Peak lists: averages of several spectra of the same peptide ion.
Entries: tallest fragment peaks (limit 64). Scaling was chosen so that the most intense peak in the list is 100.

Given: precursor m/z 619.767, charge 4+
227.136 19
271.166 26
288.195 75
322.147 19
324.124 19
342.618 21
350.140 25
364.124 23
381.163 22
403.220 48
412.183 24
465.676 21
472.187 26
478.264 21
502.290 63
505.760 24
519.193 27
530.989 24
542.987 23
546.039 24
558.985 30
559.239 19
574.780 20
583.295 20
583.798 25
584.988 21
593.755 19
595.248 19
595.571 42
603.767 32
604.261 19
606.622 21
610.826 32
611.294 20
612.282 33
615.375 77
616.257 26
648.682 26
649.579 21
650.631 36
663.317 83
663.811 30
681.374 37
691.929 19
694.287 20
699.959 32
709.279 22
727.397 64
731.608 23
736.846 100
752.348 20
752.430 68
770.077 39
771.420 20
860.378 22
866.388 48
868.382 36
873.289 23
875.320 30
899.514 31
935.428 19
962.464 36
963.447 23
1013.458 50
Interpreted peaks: y2-NH3 at 271.166, y2 at 288.195, b3-NH3 at 364.124, y3 at 403.220, y4 at 502.290, y8-H2O++ at 505.760, y17++++ at 558.985, y17++++ isotope at 559.239, y9-NH3++ at 574.780, y9++ at 583.295, y9++ isotope at 583.798, y5 at 615.375, y10++ at 663.317, y10++ isotope at 663.811, b16+++ at 691.929, y11++ at 736.846, y6 at 752.430, b7 at 873.289, y7 at 899.514
Sequence: NEHM[+15.9949]TEDMFC[+57.0215]HEFHLVDLR
Assignment confidence: 0.85
Not ruled out: NEHMTEDM[+15.9949]FC[+57.0215]HEFHLVDLR, 0.15
The peaks do not settle the modification site.
Elemental formula: C105H154N30O34S3
Residues whose order the peaks leave open: N1-E2, H3-D7, H11-E12, L18-R19

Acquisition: Source species: Zea mays. Tandem mass spectra were obtained by CID.